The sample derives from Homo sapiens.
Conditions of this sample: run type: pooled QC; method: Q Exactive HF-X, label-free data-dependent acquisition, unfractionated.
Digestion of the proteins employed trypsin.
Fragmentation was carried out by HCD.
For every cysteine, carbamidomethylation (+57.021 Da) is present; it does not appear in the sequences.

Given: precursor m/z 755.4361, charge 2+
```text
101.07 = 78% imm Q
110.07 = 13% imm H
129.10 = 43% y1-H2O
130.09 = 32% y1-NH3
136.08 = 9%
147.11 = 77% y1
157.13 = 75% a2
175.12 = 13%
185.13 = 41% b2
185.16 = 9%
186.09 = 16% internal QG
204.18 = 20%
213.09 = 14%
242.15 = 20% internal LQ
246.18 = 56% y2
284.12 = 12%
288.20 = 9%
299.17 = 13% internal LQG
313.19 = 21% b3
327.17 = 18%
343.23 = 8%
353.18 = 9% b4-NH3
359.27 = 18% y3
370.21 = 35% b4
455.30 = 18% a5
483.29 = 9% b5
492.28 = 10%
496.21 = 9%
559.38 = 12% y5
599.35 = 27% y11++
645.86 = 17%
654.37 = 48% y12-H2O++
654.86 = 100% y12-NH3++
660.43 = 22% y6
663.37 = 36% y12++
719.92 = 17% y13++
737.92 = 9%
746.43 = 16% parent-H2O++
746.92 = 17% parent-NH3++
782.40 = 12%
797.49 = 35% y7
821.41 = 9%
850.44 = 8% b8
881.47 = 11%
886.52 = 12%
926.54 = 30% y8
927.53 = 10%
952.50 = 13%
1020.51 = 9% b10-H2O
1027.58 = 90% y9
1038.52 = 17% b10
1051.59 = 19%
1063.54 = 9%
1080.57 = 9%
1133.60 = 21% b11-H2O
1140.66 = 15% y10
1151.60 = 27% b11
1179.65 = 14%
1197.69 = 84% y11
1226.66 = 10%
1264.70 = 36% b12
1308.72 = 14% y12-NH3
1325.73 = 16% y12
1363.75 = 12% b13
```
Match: ALQGLTEHTSILVK 0.99
Monoisotopic mass: 1508.8562 Da | Mass error: +0.9 ppm | Share of listed intensity explained: 82% | Backbone bonds with an ion: 13 of 13 | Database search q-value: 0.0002 | Protein's organism: Homo sapiens | Observed mass: 1508.858 Da | Termini: one end was not made by the enzyme | Stretches of unproven order: none